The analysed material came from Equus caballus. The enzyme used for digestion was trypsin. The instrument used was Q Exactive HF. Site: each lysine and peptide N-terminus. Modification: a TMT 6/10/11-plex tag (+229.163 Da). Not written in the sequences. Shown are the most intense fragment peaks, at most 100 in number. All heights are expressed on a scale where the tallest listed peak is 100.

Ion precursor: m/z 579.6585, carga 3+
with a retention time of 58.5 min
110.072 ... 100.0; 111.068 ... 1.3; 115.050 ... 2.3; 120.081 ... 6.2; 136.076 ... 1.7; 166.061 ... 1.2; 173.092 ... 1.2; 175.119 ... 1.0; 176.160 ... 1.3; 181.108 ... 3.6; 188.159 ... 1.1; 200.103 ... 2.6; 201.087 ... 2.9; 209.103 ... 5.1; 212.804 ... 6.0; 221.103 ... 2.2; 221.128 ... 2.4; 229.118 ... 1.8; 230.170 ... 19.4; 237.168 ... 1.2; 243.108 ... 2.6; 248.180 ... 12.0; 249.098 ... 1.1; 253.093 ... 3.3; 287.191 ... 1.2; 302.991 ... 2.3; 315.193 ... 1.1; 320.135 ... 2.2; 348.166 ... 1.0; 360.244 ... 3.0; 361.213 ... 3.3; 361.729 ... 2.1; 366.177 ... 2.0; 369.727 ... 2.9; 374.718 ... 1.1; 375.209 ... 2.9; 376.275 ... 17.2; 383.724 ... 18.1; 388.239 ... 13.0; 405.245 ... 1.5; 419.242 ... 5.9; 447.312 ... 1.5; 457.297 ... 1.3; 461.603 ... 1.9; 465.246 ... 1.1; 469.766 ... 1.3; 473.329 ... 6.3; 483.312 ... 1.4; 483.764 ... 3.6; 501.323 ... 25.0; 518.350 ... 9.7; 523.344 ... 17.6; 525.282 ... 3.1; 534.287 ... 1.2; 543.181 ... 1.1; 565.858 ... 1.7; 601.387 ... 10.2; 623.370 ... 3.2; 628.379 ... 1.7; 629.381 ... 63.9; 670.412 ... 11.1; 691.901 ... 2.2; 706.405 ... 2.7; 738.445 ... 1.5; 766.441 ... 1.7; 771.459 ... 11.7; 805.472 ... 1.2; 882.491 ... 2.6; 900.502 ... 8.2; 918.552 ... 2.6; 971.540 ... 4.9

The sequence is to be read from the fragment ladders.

Neutral precursor mass: 1735.954 Da, from m/z 579.6585 at charge 3+.

Beginning at water plus a proton (19.018), read the y ions from the C-terminus:
y1 376.275: +357.257 = K(+229.16)
y2 523.344: +147.069 = F
y3 670.412: +147.068 = F
y4 771.459: +101.047 = T
y5 900.502: +129.043 = E
y6 971.540: +71.038 = A
Between the last y ion and the whole peptide (MH+): 765.42 = an unassigned stretch

Beginning at a proton (1.007), read the b ions from the N-terminus:
b1 287.191: +286.184 = G with the terminal +229.16
b2 388.239: +101.048 = T
b3 501.323: +113.084 = L/I
b4 629.381: +128.058 = Q
b5 766.441: +137.060 = H

The spectrum is assigned to GTLQHAETFFK, calculated mass 1735.966 Da. The ladders do not distinguish L from I.

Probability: 99%
Explained peaks:
110.07 imm H
120.08 imm F
173.09 int(AE-CO)
181.11 int(HA-CO)
201.09 int(AE)
209.10 int(HA)
230.17 tag ion
287.19 b1
360.24 a2
374.72 b5-H2O++
375.21 b5-NH3++
376.28 y1
383.72 b5++
388.24 b2
419.24 b6++
473.33 a3
483.31 b3-H2O
483.76 b7++
501.32 b3
523.34 y2
525.28 b8-H2O++
534.29 b8++
601.39 a4
629.38 b4
670.41 y3
738.45 a5
766.44 b5
771.46 y4
882.49 y5-H2O
900.50 y5
971.54 y6